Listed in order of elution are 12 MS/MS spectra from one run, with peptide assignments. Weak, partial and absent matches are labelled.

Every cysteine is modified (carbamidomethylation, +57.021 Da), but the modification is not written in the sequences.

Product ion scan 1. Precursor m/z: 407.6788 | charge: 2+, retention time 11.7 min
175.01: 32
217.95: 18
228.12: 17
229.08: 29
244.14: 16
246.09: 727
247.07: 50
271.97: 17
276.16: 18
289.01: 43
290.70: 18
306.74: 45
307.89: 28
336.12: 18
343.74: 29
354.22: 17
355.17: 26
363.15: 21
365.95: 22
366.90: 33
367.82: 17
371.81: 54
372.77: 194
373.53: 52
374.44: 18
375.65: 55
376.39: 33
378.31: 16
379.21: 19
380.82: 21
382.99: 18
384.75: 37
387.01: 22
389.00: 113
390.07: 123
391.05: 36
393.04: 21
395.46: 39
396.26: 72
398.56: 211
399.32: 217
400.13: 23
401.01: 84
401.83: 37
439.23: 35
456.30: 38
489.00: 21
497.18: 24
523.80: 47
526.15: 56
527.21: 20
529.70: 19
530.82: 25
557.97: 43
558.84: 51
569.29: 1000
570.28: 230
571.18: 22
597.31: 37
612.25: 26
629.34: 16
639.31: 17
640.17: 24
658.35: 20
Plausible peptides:
1. CGASYTR (55%)
Peak identities: 398.56 is precursor-H2O++ | 526.15 is y4 | 289.01 is b3 | 597.31 is y5 | 439.23 is y3 | 175.01 is y1 | 640.17 is b6 | 527.21 is y4 iso1

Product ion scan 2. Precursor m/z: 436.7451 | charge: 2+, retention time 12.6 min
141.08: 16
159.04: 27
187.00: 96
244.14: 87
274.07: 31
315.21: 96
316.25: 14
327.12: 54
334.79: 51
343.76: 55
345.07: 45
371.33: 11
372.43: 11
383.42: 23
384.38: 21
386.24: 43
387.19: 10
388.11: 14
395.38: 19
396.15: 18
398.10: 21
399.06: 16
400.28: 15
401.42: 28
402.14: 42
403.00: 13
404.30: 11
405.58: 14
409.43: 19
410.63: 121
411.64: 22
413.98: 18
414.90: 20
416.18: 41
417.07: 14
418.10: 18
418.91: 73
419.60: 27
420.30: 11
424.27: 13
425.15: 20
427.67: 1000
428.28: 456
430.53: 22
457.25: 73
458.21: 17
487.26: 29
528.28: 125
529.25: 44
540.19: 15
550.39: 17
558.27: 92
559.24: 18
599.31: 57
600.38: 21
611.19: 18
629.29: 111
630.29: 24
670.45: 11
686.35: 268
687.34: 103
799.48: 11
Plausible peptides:
1. AGEKAATPK (80%)
2. EKASAAAPK (5%)
More than one peptide fits the precursor and some of the fragments.
Peak identities for the first candidate: 427.67 is precursor-H2O++ | 528.28 is b6 | 629.29 is b7 | 315.21 is b7++ | 244.14 is y2 | 457.25 is b5 | 327.12 is y3-H2O | 345.07 is y3 | 529.25 is b6 iso1 | 386.24 is b4 | 416.18 is y4 | 487.26 is y5 | 630.29 is b7 iso1 | 458.21 is b5 iso1 | 417.07 is y4 iso1 | 387.19 is b4 iso1

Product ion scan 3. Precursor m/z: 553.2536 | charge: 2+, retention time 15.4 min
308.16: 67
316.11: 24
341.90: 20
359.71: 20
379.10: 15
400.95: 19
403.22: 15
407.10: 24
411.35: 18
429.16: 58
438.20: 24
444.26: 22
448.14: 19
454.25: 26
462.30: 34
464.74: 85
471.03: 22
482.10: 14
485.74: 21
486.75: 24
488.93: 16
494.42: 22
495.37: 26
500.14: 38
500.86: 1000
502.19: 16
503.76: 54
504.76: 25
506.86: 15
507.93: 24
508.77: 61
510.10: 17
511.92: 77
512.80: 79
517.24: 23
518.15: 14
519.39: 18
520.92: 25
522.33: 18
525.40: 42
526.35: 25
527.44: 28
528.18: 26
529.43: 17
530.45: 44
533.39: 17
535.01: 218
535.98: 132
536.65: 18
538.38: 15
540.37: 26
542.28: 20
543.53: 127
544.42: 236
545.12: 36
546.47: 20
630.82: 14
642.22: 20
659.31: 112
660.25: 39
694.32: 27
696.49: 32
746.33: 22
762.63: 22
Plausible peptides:
1. ETESPSVDNK (75%)
Peak identities: 659.31 is y6 | 660.25 is y6 iso1 | 746.33 is y7

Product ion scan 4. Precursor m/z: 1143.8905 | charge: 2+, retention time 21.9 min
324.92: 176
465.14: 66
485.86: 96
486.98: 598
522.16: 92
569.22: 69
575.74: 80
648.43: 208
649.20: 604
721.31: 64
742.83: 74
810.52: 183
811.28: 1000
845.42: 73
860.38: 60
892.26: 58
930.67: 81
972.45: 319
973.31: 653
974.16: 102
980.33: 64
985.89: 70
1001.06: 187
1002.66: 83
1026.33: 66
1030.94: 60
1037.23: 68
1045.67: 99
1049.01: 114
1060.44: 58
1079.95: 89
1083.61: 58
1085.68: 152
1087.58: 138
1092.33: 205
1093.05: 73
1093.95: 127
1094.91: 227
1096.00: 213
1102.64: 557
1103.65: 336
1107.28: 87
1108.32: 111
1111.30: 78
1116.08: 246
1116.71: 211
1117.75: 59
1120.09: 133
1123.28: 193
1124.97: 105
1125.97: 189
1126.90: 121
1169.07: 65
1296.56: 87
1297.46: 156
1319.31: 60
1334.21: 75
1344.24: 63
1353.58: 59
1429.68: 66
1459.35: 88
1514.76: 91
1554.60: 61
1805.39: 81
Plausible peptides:
1. [+42.0106]-DMNGANQGCGEDCDAEGCER (45%)
Peak identities: 973.31 is b9-NH3 | 649.20 is y11++ | 972.45 is b9-H2O | 1297.46 is y11 | 974.16 is b9-NH3 iso1 | 1805.39 is b17-H2O | 1111.30 is y9 | 721.31 is y6

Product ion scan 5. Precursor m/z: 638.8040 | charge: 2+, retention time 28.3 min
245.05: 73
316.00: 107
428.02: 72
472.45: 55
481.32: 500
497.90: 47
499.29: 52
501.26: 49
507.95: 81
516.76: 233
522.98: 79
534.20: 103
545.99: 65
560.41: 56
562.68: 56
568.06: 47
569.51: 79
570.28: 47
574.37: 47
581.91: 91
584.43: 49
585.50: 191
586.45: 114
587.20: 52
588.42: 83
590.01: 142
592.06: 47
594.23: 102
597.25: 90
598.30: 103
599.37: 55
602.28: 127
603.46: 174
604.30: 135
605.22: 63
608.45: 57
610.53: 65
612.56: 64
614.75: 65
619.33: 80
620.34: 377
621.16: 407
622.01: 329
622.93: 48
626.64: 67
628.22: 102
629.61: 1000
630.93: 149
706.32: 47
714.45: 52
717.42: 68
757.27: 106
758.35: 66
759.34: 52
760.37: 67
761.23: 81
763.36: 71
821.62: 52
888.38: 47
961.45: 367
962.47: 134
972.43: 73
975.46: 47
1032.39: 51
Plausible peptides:
1. DEAPTGTTIESR (60%)
Peak identities: 629.61 is precursor-H2O++ | 481.32 is y9++ | 961.45 is y9 | 516.76 is y10++ | 962.47 is y9 iso1 | 316.00 is b3 | 588.42 is y5-NH3 | 507.95 is y10-H2O++ | 763.36 is y7 | 1032.39 is y10 | 706.32 is y6

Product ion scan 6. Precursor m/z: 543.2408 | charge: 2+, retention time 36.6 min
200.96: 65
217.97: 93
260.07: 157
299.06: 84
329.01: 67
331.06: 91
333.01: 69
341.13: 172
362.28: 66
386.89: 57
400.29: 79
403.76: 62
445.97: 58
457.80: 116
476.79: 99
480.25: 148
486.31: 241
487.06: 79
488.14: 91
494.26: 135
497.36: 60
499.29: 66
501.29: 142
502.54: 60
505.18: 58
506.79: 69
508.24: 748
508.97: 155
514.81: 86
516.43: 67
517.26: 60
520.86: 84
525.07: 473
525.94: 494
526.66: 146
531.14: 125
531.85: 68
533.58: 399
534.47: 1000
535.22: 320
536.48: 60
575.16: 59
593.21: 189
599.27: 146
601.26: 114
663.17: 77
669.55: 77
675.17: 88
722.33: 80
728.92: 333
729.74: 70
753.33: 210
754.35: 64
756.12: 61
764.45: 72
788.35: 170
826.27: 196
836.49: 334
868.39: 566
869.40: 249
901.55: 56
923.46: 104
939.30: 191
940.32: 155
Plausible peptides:
1. GCDCLGYIK (99%)
Peak identities: 534.47 is precursor-H2O++ | 868.39 is y7 | 535.22 is precursor-NH3++ | 869.40 is y7 iso1 | 753.33 is y6 | 826.27 is b7 | 939.30 is b8 | 593.21 is y5 | 260.07 is y2 | 480.25 is y4 | 217.97 is b2 | 514.81 is y8++ | 663.17 is b6 | 333.01 is b3 | 200.96 is b2-NH3 | 754.35 is y6 iso1

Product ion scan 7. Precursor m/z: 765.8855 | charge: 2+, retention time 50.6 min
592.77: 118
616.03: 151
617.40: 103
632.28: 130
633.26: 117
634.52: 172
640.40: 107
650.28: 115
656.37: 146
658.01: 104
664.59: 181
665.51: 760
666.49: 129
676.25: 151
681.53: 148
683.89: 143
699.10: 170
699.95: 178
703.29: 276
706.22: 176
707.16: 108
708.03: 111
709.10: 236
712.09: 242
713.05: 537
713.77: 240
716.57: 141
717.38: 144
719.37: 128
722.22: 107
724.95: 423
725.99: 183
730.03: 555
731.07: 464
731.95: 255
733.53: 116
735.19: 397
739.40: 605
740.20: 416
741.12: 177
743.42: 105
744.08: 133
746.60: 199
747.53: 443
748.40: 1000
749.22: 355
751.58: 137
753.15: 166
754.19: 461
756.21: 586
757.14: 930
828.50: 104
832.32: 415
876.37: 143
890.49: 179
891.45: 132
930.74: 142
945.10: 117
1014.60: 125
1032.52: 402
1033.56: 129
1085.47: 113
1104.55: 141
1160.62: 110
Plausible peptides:
1. IADAQSLEANLEEK (95%)
Peak identities: 757.14 is precursor-H2O++ | 832.32 is y7 | 1032.52 is y9 | 703.29 is y6 | 632.28 is y5 | 1033.56 is y9 iso1 | 1160.62 is y10 | 828.50 is b8

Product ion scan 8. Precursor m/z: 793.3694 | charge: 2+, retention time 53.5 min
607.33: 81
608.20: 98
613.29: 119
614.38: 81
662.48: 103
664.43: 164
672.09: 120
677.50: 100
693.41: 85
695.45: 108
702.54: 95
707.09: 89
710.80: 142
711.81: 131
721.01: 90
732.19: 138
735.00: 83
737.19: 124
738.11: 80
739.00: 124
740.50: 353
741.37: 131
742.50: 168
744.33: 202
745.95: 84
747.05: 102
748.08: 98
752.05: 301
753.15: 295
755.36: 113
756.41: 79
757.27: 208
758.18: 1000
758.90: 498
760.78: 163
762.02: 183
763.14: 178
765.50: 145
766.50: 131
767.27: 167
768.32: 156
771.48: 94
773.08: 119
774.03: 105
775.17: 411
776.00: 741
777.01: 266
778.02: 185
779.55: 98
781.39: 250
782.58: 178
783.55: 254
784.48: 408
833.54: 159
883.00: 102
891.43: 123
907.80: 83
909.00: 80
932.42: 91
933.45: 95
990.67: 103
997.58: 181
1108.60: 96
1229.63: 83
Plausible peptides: unassigned

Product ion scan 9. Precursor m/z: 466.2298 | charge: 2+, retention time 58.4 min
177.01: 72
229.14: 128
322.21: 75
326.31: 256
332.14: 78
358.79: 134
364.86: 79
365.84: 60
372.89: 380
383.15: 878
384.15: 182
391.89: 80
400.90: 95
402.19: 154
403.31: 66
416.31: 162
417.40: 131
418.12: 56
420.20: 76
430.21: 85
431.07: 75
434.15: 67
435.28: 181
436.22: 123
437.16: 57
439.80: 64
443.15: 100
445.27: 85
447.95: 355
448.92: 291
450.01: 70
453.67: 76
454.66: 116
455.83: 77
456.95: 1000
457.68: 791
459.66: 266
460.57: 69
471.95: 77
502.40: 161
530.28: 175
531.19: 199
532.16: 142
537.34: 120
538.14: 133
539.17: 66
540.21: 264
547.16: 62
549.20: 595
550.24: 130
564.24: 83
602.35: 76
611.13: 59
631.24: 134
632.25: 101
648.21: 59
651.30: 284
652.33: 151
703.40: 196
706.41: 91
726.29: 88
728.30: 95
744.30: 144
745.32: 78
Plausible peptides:
1. ENGTFPGPL (70%)
Peak identities: 456.95 is precursor-H2O++ | 383.15 is y4 | 549.20 is b5 | 531.19 is b5-H2O | 703.40 is b7 | 530.28 is y5 | 402.19 is b4 | 631.24 is y6 | 550.24 is b5 iso1 | 229.14 is y2

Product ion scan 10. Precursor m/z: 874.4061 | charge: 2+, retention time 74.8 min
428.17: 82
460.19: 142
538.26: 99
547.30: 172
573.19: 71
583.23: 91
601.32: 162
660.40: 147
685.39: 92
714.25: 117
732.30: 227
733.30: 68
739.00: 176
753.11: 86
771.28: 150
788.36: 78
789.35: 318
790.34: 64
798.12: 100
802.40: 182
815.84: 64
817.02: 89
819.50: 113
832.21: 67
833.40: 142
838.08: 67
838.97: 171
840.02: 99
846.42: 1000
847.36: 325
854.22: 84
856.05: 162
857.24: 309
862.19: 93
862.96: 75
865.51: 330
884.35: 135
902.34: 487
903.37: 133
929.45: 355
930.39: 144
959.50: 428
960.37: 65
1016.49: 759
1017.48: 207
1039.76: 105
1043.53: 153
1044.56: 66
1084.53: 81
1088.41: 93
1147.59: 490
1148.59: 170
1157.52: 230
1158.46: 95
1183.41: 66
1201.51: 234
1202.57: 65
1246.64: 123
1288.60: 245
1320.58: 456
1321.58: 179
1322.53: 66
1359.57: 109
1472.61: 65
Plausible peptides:
1. DGVGVYNNPFFEYAR (99%)
Peak identities: 1320.58 is y10 | 929.45 is y7 | 865.51 is precursor-H2O++ | 1157.52 is y9 | 802.40 is b8-NH3 | 739.00 is y12++ | 1043.53 is y8 | 930.39 is y7 iso1 | 819.50 is b8 | 538.26 is y4 | 1158.46 is y9 iso1 | 685.39 is y5 | 817.02 is y14++ | 428.17 is b5 | 788.36 is y13++ | 573.19 is b6-H2O | 832.21 is y6 | 1044.56 is y8 iso1

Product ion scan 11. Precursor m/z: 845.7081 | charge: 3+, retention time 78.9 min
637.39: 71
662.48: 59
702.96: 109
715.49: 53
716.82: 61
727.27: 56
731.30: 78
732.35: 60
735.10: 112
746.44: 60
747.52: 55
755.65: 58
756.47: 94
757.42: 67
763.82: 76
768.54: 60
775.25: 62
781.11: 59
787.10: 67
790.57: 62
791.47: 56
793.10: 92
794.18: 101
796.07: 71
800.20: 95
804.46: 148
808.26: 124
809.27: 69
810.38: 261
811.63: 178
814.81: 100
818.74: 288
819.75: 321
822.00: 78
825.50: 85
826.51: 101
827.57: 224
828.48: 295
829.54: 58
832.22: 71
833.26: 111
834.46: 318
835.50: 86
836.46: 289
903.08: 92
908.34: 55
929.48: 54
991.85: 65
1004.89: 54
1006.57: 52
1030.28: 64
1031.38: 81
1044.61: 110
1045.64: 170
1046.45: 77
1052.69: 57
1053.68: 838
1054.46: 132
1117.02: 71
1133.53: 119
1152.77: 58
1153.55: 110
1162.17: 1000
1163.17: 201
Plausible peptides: no confident match

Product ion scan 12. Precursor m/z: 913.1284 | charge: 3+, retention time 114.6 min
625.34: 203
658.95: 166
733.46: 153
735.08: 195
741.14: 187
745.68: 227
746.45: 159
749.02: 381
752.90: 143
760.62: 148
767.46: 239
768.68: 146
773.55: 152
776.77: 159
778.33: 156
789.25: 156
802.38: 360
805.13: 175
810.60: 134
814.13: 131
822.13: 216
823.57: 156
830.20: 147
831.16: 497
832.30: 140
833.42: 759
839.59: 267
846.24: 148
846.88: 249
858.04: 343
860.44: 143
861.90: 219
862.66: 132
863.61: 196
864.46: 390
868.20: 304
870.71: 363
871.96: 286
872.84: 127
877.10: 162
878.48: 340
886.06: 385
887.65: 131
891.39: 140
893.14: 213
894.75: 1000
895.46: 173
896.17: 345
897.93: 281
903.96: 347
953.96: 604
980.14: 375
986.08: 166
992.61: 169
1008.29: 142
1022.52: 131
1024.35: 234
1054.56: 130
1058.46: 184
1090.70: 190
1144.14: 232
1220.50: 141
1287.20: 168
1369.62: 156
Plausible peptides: unidentified

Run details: Protein cleavage by trypsin. The fragments were produced by CID. Fragment masses are of low resolution, good to about 0.5 m/z.